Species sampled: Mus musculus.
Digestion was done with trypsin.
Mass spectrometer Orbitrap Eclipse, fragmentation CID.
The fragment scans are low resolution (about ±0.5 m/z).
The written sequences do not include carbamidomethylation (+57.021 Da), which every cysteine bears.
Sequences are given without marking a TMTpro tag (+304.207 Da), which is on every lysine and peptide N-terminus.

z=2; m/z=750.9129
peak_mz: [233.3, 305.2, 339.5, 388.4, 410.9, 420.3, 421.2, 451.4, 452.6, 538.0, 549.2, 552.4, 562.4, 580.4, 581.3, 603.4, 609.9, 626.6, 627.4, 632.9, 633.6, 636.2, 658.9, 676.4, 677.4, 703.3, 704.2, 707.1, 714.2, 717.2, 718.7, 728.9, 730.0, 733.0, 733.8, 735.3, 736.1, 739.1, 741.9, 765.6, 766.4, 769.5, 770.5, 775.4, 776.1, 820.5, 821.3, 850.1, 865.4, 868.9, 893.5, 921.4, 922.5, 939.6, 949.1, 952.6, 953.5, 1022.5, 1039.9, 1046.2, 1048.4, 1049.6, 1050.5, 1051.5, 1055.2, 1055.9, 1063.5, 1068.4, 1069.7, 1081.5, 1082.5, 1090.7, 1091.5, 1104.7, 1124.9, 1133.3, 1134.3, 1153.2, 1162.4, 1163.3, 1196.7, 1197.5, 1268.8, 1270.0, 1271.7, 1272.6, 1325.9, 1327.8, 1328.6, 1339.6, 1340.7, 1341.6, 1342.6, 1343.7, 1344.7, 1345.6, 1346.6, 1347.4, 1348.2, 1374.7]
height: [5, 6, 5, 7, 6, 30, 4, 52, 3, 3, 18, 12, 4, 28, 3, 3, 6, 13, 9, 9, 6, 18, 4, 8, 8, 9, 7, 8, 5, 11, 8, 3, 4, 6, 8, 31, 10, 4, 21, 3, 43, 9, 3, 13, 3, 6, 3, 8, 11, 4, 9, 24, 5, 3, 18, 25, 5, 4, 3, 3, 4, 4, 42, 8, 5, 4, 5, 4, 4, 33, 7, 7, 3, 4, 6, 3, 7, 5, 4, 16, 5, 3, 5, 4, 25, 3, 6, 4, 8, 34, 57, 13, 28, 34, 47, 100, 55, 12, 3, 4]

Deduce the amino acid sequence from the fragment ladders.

Converting the precursor at m/z 750.9129 (2+) to neutral mass gives 1499.811 Da.

Start at 19.018 (water plus a proton) and follow the y series from the C-terminus:
y1 451.4: +432.4 = K(+304.21)
y2 580.4: +129.0 = E
y3 766.4: +186.0 = W
y4 865.4: +99.0 = V
y5 952.6: +87.2 = S
y6 1081.5: +128.9 = E
From the final y ion to the full peptide (MH+): 419.3 = D with the terminal +304.21

Beginning at a proton (1.007), read the b ions from the N-terminus:
b1 420.3: +419.3 = D with the terminal +304.21
b2 549.2: +128.9 = E
b3 636.2: +87.0 = S
b4 735.3: +99.1 = V
b5 921.4: +186.1 = W
b6 1050.5: +129.1 = E
The last b ion falls 432.3 short of MH+ minus water, which corresponds to K(+304.21)

matched_peptide = DESVWEK; calculated_mass = 1499.812 Da.

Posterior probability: 0.99
Matched peaks: y1 451.4, y3 766.4, b6 1050.5, y6 1081.5, b4 735.3, b1 420.3, y2 580.4, y5 952.6, b5 921.4, p-H2O++ 741.9, b3 636.2, b2 549.2, y4 865.4, b4 13C 736.1, b6 13C 1051.5, y6 13C 1082.5, y6-H2O 1063.5, b5 13C 922.5, y5 13C 953.5, b1 13C 421.2, y2-H2O 562.4, a6 1022.5, y2 13C 581.3